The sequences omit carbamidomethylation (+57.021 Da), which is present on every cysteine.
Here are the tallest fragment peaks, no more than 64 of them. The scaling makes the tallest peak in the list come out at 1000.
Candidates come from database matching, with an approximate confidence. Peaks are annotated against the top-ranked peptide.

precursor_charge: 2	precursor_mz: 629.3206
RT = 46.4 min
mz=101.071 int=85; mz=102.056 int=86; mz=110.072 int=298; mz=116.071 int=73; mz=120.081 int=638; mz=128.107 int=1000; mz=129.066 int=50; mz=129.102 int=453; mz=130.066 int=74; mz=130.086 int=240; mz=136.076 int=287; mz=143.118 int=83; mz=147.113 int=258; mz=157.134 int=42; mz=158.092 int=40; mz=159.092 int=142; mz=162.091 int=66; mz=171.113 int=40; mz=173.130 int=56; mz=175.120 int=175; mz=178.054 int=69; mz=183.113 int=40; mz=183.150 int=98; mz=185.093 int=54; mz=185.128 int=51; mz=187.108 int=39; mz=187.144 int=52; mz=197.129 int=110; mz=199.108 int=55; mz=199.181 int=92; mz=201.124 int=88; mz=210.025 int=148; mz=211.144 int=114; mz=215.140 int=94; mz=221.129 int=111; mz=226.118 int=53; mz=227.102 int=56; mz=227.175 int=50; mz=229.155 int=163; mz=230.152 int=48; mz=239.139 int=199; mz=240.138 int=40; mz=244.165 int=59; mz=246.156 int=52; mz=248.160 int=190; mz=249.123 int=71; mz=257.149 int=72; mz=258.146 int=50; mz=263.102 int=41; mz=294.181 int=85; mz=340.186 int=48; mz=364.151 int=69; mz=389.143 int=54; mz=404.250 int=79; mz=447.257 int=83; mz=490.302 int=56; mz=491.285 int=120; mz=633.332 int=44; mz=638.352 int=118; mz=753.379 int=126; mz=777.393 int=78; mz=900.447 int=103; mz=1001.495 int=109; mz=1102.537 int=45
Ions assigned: {"y1 +K": 147.113, "y2 +T": 248.160, "y4 +GV": 404.250, "y5 +S": 491.285, "y6 +F": 638.352, "y7 +D": 753.379, "y8 +F": 900.447, "y9 +T": 1001.495, "y10 +T": 1102.537, "b2 +(ac)-IT": 257.149, "y1-H2O": 129.102, "y1-NH3": 130.086, "y2-H2O": 230.152, "b2-H2O": 239.139, "b3-H2O": 340.186, "a1": 128.107, "a2": 229.155, "int. VT-CO": 173.130, "int. VT-H2O": 183.113, "int. VT": 201.124, "int. TF-CO": 221.129, "int. TF": 249.123, "int. GVT": 258.146, "int. FD": 263.102, "int. TFD": 364.151, "Imm-F": 120.081}
Plausible peptides:
1. (ac)-ITTFDFSGVTK 0.99
Modifications: acetylation on the N-terminus
Molecular formula: C58H88N12O19
Calculated mass: 1256.6289 Da
Precursor mass error: -1.8 ppm
Cleavages seen: 9 of 10
From protein: Leucine-rich repeat-containing protein 51 (LRRC51, Q96E66)
Residues: 156-166
Residues the ladder does not order: G8-V9

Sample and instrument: Sample: Homo sapiens. The protease here was trypsin. Ions fragmented via HCD.